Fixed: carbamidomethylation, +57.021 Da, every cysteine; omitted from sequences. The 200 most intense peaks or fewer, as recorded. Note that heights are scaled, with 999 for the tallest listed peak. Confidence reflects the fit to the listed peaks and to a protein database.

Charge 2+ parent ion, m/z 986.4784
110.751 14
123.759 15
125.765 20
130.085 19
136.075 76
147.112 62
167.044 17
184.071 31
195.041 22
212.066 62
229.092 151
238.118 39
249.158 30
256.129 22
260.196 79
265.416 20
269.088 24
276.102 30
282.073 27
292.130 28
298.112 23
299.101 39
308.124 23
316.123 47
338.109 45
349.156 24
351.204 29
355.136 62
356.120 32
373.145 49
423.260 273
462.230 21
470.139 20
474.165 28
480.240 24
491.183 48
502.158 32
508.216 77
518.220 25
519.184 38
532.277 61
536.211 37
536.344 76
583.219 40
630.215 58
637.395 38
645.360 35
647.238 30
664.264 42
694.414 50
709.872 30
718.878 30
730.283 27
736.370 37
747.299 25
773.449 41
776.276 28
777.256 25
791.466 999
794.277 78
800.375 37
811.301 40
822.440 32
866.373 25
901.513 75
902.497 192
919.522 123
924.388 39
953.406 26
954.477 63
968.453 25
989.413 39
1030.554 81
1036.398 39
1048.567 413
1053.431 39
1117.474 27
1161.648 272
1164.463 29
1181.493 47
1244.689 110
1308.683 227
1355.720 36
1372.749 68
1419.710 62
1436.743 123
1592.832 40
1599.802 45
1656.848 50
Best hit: NNSGYQM(ox)IEQPGTIYLK [99%]
Modifications: oxidation on M7 | Formula: C86H134N22O29S | Theoretical neutral mass: 1970.9408 Da | Precursor error: +0.7 ppm | Share of listed intensity explained: 82% | Cleavages seen: 15 of 16 | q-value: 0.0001 | Order taken from the database: none
Fragment matches: 147.112 = y1; 260.196 = y2; 423.260 = y3; 536.344 = y4; 637.395 = y5; 694.414 = y6; 791.466 = y7; 919.522 = y8; 1048.567 = y9; 1161.648 = y10; 1308.683 = y11; 1436.743 = y12; 718.878 = y12++; 1599.802 = y13; 229.092 = b2; 316.123 = b3; 373.145 = b4; 536.211 = b5; 664.264 = b6; 811.301 = b7; 924.388 = b8; 1053.431 = b9; 1181.493 = b10; 130.085 = y1-NH3; 773.449 = y7-H2O; 901.513 = y8-H2O; 902.497 = y8-NH3; 1030.554 = y9-H2O; 1244.689 = y11-CH4SO; 1372.749 = y12-CH4SO; 1419.710 = y12-NH3; 709.872 = y12-H2O++; 1592.832 = y14-CH4SO; 212.066 = b2-NH3; 298.112 = b3-H2O; 299.101 = b3-NH3; 355.136 = b4-H2O; 356.120 = b4-NH3; 519.184 = b5-NH3; 647.238 = b6-NH3; 794.277 = b7-NH3; 1036.398 = b9-NH3; 1164.463 = b10-NH3; 508.216 = a5; 954.477 = precursor-CH4SO++; 238.118 = int(PGT-H2O); 256.129 = int(PGT); 276.102 = int(QM(ox)); 292.130 = int(YQ); 308.124 = int(SGY); 532.277 = int(PGTIY); 645.360 = int(PGTIYL); 136.075 = imm. Y

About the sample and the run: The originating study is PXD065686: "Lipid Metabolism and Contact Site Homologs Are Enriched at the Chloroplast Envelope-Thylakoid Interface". The sample under study is from Lathyrus oleraceus. Proteolysis: trypsin. Run on Orbitrap Eclipse.